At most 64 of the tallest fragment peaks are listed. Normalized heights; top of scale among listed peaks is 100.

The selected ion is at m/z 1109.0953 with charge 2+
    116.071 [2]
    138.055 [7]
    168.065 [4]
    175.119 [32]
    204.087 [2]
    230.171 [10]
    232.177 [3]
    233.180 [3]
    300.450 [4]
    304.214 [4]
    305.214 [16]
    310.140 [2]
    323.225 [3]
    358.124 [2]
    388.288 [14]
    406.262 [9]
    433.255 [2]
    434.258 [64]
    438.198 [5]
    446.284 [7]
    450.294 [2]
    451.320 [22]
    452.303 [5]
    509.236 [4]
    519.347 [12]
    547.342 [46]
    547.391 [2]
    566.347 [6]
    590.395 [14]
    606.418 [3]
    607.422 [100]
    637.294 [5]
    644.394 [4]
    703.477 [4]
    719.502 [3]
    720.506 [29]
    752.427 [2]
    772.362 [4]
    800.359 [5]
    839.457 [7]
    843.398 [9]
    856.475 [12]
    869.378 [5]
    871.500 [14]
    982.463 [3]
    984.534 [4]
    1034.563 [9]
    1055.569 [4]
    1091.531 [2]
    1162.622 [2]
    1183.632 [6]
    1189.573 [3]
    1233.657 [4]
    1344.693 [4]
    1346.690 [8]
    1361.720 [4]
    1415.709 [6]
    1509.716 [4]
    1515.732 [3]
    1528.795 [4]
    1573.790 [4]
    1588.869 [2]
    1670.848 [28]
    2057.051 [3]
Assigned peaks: 175.119 [y1 +R]; 607.422 [y2 +K[TMTpro]]; 720.506 [y3 +I]; 871.500 [y4 +C[Trioxidation]]; 1034.563 [y5 +Y]; 1162.622 [y6 +Q]; 1233.657 [y7 +A]; 1361.720 [y8 +Q]; 1573.790 [y10 +PD]; 1670.848 [y11 +P]; 434.258 [b1 +[TMTpro]-E]; 547.342 [b2 +L]; 644.394 [b3 +P]; 856.475 [b5 +PD]; 984.534 [b6 +Q]; 1055.569 [b7 +A]; 1183.632 [b8 +Q]; 1346.690 [b9 +Y]; 590.395 [y2-NH3]; 703.477 [y3-NH3]; 1344.693 [y8-NH3]; 406.262 [a1]; 519.347 [a2]; 310.140 [int PPD]; 438.198 [int PPDQ]; 509.236 [int PPDQA]; 637.294 [int PPDQAQ]; 305.214 [cleaved tag]
Rank 1: [TMTpro]-ELPPDQAQYC[Trioxidation]IK[TMTpro]R
Confidence: 90%
PTMs: a TMTpro tag on the N-terminus, trioxidation on C10 and a TMTpro tag on K12
Chemical formula: C84[13C]14H159N21[15N]4O30S
Theoretical neutral mass: 2216.1756 Da
Bond coverage: 11 of 12
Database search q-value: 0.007
Observed mass: 2216.176 Da
Residues whose order the peaks leave open: P4-D5

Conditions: The sample was obtained from Homo sapiens. Proteins were digested with trypsin. Acquired on Q Exactive HF-X. Fragments with a clear isotope pattern were recalculated as singly charged ions.